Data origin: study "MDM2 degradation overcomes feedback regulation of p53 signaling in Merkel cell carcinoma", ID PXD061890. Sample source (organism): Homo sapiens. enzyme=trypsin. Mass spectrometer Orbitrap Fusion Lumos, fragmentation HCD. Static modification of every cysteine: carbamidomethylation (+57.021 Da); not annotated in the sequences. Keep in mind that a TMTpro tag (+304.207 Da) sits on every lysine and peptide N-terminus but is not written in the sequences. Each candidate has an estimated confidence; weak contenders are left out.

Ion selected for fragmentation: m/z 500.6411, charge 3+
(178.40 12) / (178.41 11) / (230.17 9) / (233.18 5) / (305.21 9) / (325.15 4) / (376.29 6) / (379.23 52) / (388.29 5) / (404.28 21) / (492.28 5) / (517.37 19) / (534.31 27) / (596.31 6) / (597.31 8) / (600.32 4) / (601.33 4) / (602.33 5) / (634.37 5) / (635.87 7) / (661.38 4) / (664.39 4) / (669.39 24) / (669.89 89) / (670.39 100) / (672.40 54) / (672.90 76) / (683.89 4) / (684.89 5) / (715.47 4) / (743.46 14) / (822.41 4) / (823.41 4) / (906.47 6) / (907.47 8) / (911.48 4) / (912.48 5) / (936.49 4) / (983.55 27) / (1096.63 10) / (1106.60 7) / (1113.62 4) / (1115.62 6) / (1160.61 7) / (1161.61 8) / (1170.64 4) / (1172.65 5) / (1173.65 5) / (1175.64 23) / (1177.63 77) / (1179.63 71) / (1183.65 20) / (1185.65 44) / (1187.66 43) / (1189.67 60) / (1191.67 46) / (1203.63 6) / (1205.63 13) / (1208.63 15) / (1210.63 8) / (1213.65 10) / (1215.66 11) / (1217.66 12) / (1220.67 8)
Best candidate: not identified